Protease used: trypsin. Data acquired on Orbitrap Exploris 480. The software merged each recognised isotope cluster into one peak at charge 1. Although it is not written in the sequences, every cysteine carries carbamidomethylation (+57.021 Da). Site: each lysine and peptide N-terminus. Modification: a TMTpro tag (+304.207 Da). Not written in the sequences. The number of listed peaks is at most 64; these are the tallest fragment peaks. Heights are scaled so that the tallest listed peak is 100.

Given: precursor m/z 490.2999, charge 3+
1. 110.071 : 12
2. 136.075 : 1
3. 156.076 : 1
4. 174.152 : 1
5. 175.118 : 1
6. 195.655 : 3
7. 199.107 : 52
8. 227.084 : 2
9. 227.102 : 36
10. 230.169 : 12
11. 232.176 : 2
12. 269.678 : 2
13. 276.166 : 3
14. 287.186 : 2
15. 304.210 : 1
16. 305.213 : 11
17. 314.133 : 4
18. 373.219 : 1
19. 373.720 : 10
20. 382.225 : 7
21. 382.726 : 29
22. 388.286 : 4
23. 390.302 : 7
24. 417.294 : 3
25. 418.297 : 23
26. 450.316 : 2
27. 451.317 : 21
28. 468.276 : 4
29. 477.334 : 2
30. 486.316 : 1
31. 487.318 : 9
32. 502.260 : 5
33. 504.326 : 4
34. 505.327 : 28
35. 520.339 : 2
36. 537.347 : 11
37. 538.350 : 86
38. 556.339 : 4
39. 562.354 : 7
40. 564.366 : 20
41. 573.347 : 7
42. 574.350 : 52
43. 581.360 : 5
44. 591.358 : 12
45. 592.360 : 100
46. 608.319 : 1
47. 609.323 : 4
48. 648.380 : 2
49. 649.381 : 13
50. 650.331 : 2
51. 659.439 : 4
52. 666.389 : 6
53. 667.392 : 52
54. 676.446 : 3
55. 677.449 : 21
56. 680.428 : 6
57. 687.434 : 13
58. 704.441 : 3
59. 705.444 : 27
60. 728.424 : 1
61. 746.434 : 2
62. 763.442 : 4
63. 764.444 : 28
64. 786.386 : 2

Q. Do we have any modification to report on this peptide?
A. Modifications to report: none.

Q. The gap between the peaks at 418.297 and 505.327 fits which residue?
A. gap=87.030; residue=serine (S); residue mass=87.032

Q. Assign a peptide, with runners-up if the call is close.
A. LSSIPESK
Match probability: 0.99
Could also be: n/a

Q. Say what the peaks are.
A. 451.317 is y1; 538.350 is y2; 269.678 is y2 2+; 667.392 is y3; 764.444 is y4; 382.726 is y4 2+; 418.297 is b1; 505.327 is b2; 592.360 is b3; 705.444 is b4; 520.339 is y2-H2O; 649.381 is y3-H2O; 746.434 is y4-H2O; 373.720 is y4-H2O 2+; 487.318 is b2-H2O; 574.350 is b3-H2O; 687.434 is b4-H2O; 390.302 is a1; 477.334 is a2; 564.366 is a3; 677.449 is a4; 199.107 is int(PE-CO); 227.102 is int(PE); 314.133 is int(PES); 305.213 is tag ion

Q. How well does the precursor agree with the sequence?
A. The computed m/z is 490.3004; the error is therefore -1.0 ppm.

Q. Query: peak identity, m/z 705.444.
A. The ion b4 accounts for m/z 705.444: the first 4 residues (LSSI), charge 1+.

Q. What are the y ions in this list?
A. y1, y2, y3 and y4.

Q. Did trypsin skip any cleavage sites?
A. Missed cleavages: none.